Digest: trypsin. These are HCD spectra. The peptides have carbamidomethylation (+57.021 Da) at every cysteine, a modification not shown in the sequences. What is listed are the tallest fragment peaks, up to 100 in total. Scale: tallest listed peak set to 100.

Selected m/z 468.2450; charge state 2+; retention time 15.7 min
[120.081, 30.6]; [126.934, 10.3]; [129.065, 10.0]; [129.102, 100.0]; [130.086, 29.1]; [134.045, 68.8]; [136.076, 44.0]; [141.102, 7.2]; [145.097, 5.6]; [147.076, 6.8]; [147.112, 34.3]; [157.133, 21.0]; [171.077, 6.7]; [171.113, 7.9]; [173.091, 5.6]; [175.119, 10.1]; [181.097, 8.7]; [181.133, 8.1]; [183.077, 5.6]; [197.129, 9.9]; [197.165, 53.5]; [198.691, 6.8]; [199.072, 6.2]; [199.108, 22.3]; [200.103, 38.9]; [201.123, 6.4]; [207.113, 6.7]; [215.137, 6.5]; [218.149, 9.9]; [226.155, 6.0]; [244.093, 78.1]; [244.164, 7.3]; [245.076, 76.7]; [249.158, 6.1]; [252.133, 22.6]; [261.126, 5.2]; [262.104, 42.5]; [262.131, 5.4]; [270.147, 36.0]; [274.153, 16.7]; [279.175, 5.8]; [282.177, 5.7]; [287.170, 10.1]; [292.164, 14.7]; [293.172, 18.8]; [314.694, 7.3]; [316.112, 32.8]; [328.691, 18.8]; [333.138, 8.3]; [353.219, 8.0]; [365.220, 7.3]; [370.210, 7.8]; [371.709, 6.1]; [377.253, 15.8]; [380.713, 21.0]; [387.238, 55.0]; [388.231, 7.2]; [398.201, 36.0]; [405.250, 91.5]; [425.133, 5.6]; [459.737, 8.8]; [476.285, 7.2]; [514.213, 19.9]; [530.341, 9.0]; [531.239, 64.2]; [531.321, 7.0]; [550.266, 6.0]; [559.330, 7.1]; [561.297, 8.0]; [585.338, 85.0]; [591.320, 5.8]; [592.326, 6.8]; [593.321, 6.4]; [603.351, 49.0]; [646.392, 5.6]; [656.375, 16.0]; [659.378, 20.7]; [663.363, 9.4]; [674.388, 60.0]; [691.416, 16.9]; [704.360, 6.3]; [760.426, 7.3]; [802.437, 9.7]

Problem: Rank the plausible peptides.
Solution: KYLPTAQD
Confidence in the match: 98%
Next best: n/a

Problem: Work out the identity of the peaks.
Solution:
mz,ion
134.045,y(1)+
136.076,immonium Y
145.097,internal-TA-CO
171.113,internal-PT-CO
173.091,internal-TA
181.097,internal-PT-H2O
199.108,internal-PT
200.103,internal-AQ
244.093,y(2)-H2O+
245.076,y(2)-NH3+
252.133,internal-PTA-H2O
262.104,y(2)+
270.147,internal-PTA
274.153,b(2)-H2O+
292.164,b(2)+
293.172,b(5)-H2O++
316.112,y(3)-NH3+
328.691,b(6)-H2O++
333.138,y(3)+
377.253,a(3)+
387.238,b(3)-H2O+
398.201,internal-PTAQ
405.250,b(3)+
459.737,parent-NH3++
514.213,y(5)-NH3+
531.239,y(5)+
585.338,b(5)-H2O+
603.351,b(5)+
646.392,a(6)+
656.375,b(6)-H2O+
674.388,b(6)+
802.437,b(7)+